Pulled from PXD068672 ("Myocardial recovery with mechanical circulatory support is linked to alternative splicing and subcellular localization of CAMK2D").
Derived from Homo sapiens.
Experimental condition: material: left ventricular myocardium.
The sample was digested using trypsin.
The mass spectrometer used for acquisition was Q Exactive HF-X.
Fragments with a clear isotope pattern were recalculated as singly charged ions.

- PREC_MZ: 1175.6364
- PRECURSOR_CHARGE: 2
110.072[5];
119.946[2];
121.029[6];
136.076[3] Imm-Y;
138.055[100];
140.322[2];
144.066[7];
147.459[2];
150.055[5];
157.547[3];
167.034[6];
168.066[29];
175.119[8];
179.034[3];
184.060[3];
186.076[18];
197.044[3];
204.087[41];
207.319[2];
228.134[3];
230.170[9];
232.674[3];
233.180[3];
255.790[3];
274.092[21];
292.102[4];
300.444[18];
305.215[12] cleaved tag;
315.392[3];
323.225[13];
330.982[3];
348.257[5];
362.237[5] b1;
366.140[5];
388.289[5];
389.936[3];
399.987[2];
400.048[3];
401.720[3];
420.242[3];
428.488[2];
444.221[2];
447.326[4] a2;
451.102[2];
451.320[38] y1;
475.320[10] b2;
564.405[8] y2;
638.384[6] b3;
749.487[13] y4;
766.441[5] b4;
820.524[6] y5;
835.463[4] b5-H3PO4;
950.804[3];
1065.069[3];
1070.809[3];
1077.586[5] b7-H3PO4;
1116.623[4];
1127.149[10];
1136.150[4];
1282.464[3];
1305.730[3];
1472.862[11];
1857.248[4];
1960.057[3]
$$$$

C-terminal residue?
The residue is lysine (K).

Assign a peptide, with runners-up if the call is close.
[TMTpro]-GIYQS[Phospho]LEGAVQAGQLK[TMTpro] (0.99)

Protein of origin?
Plectin (PLEC, Q15149), residues 478 to 493.

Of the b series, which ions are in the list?
b1, b2, b3 and b4.

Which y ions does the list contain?
y1, y2, y4 and y5.

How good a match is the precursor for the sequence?
With a calculated m/z of 1175.6368, the error comes to -0.3 ppm.